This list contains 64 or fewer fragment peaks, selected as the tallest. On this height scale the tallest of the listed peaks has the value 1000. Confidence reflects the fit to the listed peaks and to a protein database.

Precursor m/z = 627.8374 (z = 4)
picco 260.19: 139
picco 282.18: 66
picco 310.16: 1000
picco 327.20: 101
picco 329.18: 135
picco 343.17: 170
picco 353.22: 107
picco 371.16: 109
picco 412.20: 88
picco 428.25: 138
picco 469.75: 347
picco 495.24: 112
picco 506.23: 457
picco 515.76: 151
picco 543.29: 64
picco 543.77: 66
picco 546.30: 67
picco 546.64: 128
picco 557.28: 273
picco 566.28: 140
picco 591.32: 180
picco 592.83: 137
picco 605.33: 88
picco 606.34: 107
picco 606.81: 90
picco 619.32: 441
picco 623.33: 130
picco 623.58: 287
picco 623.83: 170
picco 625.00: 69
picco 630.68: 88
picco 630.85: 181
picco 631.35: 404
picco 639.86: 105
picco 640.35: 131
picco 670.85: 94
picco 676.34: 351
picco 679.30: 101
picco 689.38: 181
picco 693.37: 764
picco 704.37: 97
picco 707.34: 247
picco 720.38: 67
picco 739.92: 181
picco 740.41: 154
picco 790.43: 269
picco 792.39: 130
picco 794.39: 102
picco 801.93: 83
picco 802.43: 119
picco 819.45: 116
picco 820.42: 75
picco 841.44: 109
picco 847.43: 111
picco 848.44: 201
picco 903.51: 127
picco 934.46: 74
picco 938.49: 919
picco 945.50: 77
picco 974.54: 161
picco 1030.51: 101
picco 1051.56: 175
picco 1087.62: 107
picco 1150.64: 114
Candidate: RGEYLGK[Biotin]TVQVIPHVTDEIK (prob. 0.90)
PTMs: biotinylation on K7
Error: -0.1 ppm
Explained intensity: 66%
Cleavages seen: 13 of 19
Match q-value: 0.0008
Protein match: CTP synthase (pyrG, Q1DDB7)
Observed mass: 2507.320 Da
Peak labels:
  260.19 y2
  704.37 y6
  841.44 y7
  938.49 y8
  469.75 y8++
  1051.56 y9
  1150.64 y10
  639.86 y11++
  689.38 y12++
  739.92 y13++
  945.50 y15++
  630.68 y15+++
  343.17 b3
  506.23 b4
  619.32 b5
  310.16 b5++
  676.34 b6
  1030.51 b7
  515.76 b7++
  566.28 b8++
  630.85 y11-H2O++
  631.35 y11-NH3++
  557.28 b8-H2O++
  606.81 b9-H2O++
  670.85 b10-H2O++
  720.38 b11-H2O++
  591.32 a5
  623.33 precursor-H2O++++
  623.58 precursor-NH3++++
  327.20 VQV internal
  329.18 TVQ internal
  428.25 TVQV internal
  679.30 PHVTDE internal
  623.83 precursor-NH3++++ M+1
  640.35 y11++ M+1

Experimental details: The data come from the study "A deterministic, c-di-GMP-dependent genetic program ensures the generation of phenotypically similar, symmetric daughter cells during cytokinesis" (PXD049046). The sample was sourced from Myxococcus xanthus. Recorded for this sample: material: cells; treatment: biotin 100 µM and cephalexin 35 µg/ml; time: 4 h; medium: 1% CTT liquid medium; extract: streptavidin enrichment of biotinylated proteins, on-bead tryptic digest. enzyme=trypsin. Note that the data were acquired on Orbitrap Exploris 480 with HCD fragmentation.